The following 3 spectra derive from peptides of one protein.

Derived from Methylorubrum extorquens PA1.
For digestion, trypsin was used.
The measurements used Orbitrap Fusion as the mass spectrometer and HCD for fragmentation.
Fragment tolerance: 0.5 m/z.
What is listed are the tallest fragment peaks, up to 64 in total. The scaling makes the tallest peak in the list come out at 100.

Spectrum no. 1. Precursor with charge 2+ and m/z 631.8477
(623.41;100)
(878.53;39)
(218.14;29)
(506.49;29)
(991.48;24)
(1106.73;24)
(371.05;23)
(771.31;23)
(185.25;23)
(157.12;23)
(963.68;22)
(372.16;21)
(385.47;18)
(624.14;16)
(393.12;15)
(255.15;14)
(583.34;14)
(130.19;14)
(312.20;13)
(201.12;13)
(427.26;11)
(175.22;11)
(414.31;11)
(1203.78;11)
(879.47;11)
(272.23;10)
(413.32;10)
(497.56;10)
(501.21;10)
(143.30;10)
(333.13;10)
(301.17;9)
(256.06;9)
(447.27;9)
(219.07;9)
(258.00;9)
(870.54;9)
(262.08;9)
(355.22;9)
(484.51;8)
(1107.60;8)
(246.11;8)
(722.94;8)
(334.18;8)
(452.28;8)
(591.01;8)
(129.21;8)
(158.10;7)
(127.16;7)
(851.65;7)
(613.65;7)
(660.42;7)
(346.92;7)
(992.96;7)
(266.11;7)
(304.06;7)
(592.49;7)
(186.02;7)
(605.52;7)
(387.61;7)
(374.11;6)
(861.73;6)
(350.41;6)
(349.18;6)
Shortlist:
* RVYSSVGELPR [near certain]
Peak annotations:
(623.41;100) <none>
(878.53;39) <b8>
(218.14;29) <none>
(506.49;29) <b4>
(991.48;24) <b9>
(1106.73;24) <y10>
(371.05;23) <none>
(771.31;23) <none>
(185.25;23) <none>
(157.12;23) <y1-18>
(963.68;22) <none>
(372.16;21) <none>
(385.47;18) <y3>
(624.14;16) <none>
(393.12;15) <none>
(255.15;14) <y2-17>
(583.34;14) <none>
(130.19;14) <none>
(312.20;13) <none>
(201.12;13) <none>
(427.26;11) <none>
(175.22;11) <y1>
(414.31;11) <none>
(1203.78;11) <none>
(879.47;11) <b8 13C>
(272.23;10) <y2>
(413.32;10) <none>
(497.56;10) <none>
(501.21;10) <none>
(143.30;10) <none>
(333.13;10) <none>
(301.17;9) <none>
(256.06;9) <none>
(447.27;9) <none>
(219.07;9) <none>
(258.00;9) <none>
(870.54;9) <none>
(262.08;9) <none>
(355.22;9) <none>
(484.51;8) <none>
(1107.60;8) <y10 13C>
(246.11;8) <none>
(722.94;8) <none>
(334.18;8) <none>
(452.28;8) <none>
(591.01;8) <none>
(129.21;8) <a1>
(158.10;7) <none>
(127.16;7) <none>
(851.65;7) <none>
(613.65;7) <none>
(660.42;7) <none>
(346.92;7) <b6(2+)>
(992.96;7) <none>
(266.11;7) <none>
(304.06;7) <none>
(592.49;7) <none>
(186.02;7) <none>
(605.52;7) <none>
(387.61;7) <none>
(374.11;6) <none>
(861.73;6) <none>
(350.41;6) <none>
(349.18;6) <none>

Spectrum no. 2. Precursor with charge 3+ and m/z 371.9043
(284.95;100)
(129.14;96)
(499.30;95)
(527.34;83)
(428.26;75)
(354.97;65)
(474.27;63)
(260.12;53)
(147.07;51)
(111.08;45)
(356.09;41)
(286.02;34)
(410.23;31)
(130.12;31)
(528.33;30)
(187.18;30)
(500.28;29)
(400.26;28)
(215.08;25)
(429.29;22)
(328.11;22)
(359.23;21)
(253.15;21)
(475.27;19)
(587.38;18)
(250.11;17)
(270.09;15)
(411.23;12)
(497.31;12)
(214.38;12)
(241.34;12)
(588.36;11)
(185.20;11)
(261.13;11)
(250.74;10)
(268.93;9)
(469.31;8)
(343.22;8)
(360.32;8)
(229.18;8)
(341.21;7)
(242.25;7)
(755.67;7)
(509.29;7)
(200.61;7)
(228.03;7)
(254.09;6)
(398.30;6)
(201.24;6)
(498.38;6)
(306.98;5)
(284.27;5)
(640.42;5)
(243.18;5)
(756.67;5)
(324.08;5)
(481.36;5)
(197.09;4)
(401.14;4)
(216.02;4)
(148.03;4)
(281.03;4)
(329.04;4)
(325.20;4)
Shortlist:
* LRASVLDVLK [near certain]
Peak annotations:
(284.95;100) <none>
(129.14;96) <y1-18>
(499.30;95) <none>
(527.34;83) <b5>
(428.26;75) <b4>
(354.97;65) <none>
(474.27;63) <y4>
(260.12;53) <y2>
(147.07;51) <y1>
(111.08;45) <none>
(356.09;41) <none>
(286.02;34) <none>
(410.23;31) <b4-18>
(130.12;31) <none>
(528.33;30) <b5 13C>
(187.18;30) <none>
(500.28;29) <none>
(400.26;28) <a4>
(215.08;25) <b4(2+)>
(429.29;22) <b4 13C>
(328.11;22) <none>
(359.23;21) <y3>
(253.15;21) <b2-17>
(475.27;19) <y4 13C>
(587.38;18) <y5>
(250.11;17) <none>
(270.09;15) <b2>
(411.23;12) <none>
(497.31;12) <none>
(214.38;12) <none>
(241.34;12) <none>
(588.36;11) <none>
(185.20;11) <none>
(261.13;11) <none>
(250.74;10) <none>
(268.93;9) <none>
(469.31;8) <none>
(343.22;8) <none>
(360.32;8) <none>
(229.18;8) <none>
(341.21;7) <none>
(242.25;7) <none>
(755.67;7) <none>
(509.29;7) <b5-18>
(200.61;7) <none>
(228.03;7) <none>
(254.09;6) <none>
(398.30;6) <none>
(201.24;6) <none>
(498.38;6) <none>
(306.98;5) <none>
(284.27;5) <none>
(640.42;5) <b6>
(243.18;5) <none>
(756.67;5) <none>
(324.08;5) <none>
(481.36;5) <none>
(197.09;4) <none>
(401.14;4) <none>
(216.02;4) <none>
(148.03;4) <none>
(281.03;4) <none>
(329.04;4) <none>
(325.20;4) <none>

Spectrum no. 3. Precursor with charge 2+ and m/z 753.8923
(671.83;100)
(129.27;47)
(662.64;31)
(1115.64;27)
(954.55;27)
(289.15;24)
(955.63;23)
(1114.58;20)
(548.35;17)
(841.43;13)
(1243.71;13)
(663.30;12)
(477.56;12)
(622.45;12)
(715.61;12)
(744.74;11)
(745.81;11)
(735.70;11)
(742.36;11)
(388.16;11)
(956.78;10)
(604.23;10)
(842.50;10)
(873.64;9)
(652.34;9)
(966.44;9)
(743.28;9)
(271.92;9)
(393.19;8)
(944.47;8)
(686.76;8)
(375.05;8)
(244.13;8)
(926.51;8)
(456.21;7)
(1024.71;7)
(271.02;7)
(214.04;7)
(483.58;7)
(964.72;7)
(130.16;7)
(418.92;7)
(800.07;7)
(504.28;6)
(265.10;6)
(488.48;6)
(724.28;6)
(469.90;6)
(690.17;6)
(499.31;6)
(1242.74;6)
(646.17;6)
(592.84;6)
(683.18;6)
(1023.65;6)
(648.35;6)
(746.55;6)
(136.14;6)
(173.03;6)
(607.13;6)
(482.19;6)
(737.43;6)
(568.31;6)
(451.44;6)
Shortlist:
* ERNVGGEVLC[Carbamidomethyl]KVF [very likely]
Peak annotations:
(671.83;100) <b12(2+)>
(129.27;47) <none>
(662.64;31) <b12-18(2+)>
(1115.64;27) <none>
(954.55;27) <b9>
(289.15;24) <none>
(955.63;23) <none>
(1114.58;20) <b10>
(548.35;17) <none>
(841.43;13) <b8>
(1243.71;13) <none>
(663.30;12) <none>
(477.56;12) <none>
(622.45;12) <none>
(715.61;12) <none>
(744.74;11) <prec-18(2+)>
(745.81;11) <none>
(735.70;11) <none>
(742.36;11) <b7>
(388.16;11) <none>
(956.78;10) <none>
(604.23;10) <none>
(842.50;10) <none>
(873.64;9) <none>
(652.34;9) <none>
(966.44;9) <none>
(743.28;9) <none>
(271.92;9) <none>
(393.19;8) <y3>
(944.47;8) <none>
(686.76;8) <none>
(375.05;8) <none>
(244.13;8) <none>
(926.51;8) <a9>
(456.21;7) <none>
(1024.71;7) <none>
(271.02;7) <none>
(214.04;7) <none>
(483.58;7) <none>
(964.72;7) <none>
(130.16;7) <none>
(418.92;7) <none>
(800.07;7) <none>
(504.28;6) <none>
(265.10;6) <y2>
(488.48;6) <none>
(724.28;6) <b7-18>
(469.90;6) <none>
(690.17;6) <none>
(499.31;6) <b4>
(1242.74;6) <b11>
(646.17;6) <none>
(592.84;6) <none>
(683.18;6) <none>
(1023.65;6) <none>
(648.35;6) <y5-18>
(746.55;6) <none>
(136.14;6) <none>
(173.03;6) <none>
(607.13;6) <none>
(482.19;6) <b4-17>
(737.43;6) <none>
(568.31;6) <none>
(451.44;6) <none>

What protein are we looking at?
Small ribosomal subunit protein uS8 (rpsH, A0A1S1PAI5).

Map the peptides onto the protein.
LRASVLDVLK (31-40), RVYSSVGELPR (85-95), ERNVGGEVLCKVF (119-131).

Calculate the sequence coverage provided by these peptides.
Sequence coverage: 34/131 residues, 26%.